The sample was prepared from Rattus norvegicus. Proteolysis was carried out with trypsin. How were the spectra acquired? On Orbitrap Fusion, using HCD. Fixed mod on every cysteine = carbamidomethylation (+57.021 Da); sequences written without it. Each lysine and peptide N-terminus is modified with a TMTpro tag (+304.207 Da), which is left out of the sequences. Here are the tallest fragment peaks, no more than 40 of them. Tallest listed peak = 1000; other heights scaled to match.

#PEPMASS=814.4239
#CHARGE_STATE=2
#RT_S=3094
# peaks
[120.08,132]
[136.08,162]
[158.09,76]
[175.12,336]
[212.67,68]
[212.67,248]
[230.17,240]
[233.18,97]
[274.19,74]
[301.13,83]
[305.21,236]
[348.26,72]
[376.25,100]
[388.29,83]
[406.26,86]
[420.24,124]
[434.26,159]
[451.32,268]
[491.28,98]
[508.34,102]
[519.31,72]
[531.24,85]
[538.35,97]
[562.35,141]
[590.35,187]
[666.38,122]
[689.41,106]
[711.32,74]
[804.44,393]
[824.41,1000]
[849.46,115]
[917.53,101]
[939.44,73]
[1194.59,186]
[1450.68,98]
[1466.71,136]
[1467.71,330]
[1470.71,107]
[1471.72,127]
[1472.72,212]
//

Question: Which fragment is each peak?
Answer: Y immonium (136.08); y1-NH3 (158.09); y1 (175.12); y2 (274.19); intact tag (305.21); a1 (406.26); b1 (434.26); b2 (491.28); y4-NH3 (531.24); a3 (562.35); b3 (590.35); b4 (689.41); y5 (711.32); b5 (804.44); y6 (824.41); b6 (917.53); y7 (939.44); y10 (1194.59)

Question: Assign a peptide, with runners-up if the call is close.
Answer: EGVVDIYNCVR - very high

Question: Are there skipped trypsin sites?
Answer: No missed sites.

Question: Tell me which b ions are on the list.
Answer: b1, b2, b3, b4, b5 and b6.

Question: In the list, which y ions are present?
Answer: y1, y2, y5, y6, y7 and y10.